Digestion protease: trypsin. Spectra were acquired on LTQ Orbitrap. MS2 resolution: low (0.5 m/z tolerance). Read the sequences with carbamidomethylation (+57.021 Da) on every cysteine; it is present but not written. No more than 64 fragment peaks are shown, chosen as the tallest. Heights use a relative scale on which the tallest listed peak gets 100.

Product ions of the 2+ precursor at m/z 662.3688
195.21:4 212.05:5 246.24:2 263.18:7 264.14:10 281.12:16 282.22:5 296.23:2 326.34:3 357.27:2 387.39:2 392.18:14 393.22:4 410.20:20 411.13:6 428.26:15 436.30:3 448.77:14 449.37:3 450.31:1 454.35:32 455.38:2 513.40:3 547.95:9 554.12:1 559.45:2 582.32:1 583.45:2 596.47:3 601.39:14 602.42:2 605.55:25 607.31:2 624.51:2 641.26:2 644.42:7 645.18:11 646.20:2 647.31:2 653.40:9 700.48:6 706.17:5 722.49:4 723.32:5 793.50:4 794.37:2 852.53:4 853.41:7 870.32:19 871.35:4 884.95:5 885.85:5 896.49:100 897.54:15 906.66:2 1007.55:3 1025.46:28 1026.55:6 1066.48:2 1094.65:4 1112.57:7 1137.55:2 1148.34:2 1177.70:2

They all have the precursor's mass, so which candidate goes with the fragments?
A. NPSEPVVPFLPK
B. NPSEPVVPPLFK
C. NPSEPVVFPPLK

Choice C (NPSEPVVFPPLK). Matched b and y ions: 14 for A, 13 for B and 16 for C.

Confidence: near certain, 99%
Annotation:
b2-NH3: 195.21
b2: 212.05
b3-H2O: 281.12
b4-H2O: 410.20
b4: 428.26
y4-H2O: 436.30
y8++: 448.77
y4: 454.35
y4 isotope: 455.38
y9++: 513.40
y10-H2O++: 547.95
y5: 601.39
y5 isotope: 602.42
y11++: 605.55
p-H2O++: 653.40
y6: 700.48
b7-NH3: 706.17
b7: 723.32
b8-H2O: 852.53
b8-NH3: 853.41
b8: 870.32
b8 isotope: 871.35
y8: 896.49
y8 isotope: 897.54
y9-H2O: 1007.55
y9: 1025.46
y9 isotope: 1026.55
y10-H2O: 1094.65
y10: 1112.57